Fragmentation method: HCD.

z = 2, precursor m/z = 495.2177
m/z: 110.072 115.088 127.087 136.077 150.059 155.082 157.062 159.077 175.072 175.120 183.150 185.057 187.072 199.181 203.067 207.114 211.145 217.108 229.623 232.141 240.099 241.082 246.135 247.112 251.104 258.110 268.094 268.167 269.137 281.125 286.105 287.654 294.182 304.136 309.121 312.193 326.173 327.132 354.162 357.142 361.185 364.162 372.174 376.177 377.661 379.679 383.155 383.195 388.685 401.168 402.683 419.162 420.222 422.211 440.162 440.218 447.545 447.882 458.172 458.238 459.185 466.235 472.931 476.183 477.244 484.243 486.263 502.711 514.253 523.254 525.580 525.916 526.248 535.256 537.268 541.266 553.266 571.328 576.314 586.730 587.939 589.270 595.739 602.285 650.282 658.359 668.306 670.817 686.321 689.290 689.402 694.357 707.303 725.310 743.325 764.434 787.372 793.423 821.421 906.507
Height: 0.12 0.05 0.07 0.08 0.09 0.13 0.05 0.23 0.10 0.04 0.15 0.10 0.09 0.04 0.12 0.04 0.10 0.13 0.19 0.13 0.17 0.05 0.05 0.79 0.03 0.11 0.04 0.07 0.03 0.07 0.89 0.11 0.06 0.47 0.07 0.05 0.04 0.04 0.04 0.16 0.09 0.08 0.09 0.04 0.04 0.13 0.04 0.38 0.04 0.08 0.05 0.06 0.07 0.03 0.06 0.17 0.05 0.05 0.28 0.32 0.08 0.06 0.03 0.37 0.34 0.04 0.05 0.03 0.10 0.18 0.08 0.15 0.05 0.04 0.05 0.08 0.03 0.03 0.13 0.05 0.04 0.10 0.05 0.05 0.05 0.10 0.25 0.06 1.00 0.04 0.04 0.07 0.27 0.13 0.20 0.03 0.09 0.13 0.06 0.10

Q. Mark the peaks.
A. 686.321 is y7, 286.105 is b3-H2O, 247.112 is y2, 304.136 is y3, 383.195 is internal-PLGD, 476.183 is y5, 458.172 is y5-H2O, 668.306 is y7-H2O, 743.325 is b8, 440.218 is internal-PLGDG, 183.150 is internal-PL-CO, 725.310 is b8-H2O, 155.082 is internal-GP, 203.067 is b2, 175.072 is a2, 589.270 is y6, 185.057 is b2-H2O, 211.145 is internal-PL, 514.253 is b5, 787.372 is y8, 150.059 is y1, 401.168 is b4, 127.087 is internal-GP-CO, 268.167 is internal-PLG, 294.182 is internal-TPL-H2O, 419.162 is y4, 537.268 is internal-PLGDGP, 312.193 is internal-TPL, 383.155 is b4-H2O, 327.132 is internal-GDGP, 553.266 is b6-H2O

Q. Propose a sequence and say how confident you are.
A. DSTPLGDGPM, very high, 99%

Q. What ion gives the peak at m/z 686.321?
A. Identity of m/z 686.321: y7 - the last 7 residues (PLGDGPM), charge 1+.

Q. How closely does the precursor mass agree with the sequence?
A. Theoretical m/z = 495.2159, thus error = +3.7 ppm.

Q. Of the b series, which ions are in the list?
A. b2, b4, b5 and b8.

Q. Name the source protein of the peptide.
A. Basal cell adhesion molecule (BCAM, P50895), residues 399 to 408.